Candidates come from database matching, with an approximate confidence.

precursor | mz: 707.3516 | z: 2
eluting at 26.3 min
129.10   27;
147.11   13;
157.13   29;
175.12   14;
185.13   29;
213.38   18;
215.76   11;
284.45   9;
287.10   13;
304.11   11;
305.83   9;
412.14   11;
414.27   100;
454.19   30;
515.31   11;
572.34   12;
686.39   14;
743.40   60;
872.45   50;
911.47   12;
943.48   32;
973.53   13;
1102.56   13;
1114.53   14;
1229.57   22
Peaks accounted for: 147.11: y1, 414.27: y4, 515.31: y5, 572.34: y6, 686.39: y7, 743.40: y8, 872.45: y9, 943.48: y10, 1114.53: y12, 1229.57: y13, 185.13: b2, 129.10: y1-18, 454.19: b5-17, 157.13: a2, 287.10: internal-DGN
Peptide candidates:
- IADGNAEGNGTPGLK (prob. 99%)
Chemical formula: C58H96N18O23
Calculated monoisotopic mass: 1412.6896 Da
Precursor error: -0.7 ppm
Intensity explained: 79%
Bonds covered: 10 of 14
Measured neutral mass: 1412.689 Da

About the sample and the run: The specimen is from Maribacter sp. MAR_2009_72. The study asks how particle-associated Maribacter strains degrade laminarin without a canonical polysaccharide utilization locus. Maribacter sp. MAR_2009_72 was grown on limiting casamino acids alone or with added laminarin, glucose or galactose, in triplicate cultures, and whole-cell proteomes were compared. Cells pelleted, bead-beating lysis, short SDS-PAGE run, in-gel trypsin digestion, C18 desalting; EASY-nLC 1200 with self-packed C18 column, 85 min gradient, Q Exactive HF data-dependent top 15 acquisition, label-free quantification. Enzyme: trypsin. Peptides were fragmented with HCD and the spectra were recorded on Q Exactive HF.